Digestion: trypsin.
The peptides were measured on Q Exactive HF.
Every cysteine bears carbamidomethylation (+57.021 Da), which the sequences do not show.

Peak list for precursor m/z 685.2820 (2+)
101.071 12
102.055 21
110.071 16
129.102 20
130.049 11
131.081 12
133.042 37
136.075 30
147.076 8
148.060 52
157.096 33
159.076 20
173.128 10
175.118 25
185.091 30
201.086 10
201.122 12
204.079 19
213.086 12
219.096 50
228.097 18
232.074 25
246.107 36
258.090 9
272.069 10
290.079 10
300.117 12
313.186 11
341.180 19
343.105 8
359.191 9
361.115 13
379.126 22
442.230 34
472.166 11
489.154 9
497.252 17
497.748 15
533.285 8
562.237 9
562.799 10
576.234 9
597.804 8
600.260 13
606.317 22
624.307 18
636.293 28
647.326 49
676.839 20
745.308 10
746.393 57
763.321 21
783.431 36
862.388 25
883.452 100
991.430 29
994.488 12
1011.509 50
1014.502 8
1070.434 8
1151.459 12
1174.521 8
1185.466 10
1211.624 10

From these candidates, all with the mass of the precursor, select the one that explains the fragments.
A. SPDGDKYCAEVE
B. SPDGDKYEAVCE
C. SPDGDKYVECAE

The answer is C, SPDGDKYVECAE. Count the b and y ions that match: 8 for A, 8 for B and 14 for C.

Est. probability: 99%
Identified fragments:
148.060 → y_1
219.096 → y_2
379.126 → y_3
1070.434 → y_9
1185.466 → y_10
185.091 → b_2
300.117 → b_3
472.166 → b_5
600.260 → b_6
763.321 → b_7
862.388 → b_8
991.430 → b_9
1151.459 → b_10
576.234 → b_10(2+)
130.049 → y_1-H2O
201.086 → y_2-H2O
361.115 → y_3-H2O
745.308 → b_7-H2O
157.096 → a_2
102.055 → E immonium
133.042 → C(cam) immonium
136.075 → Y immonium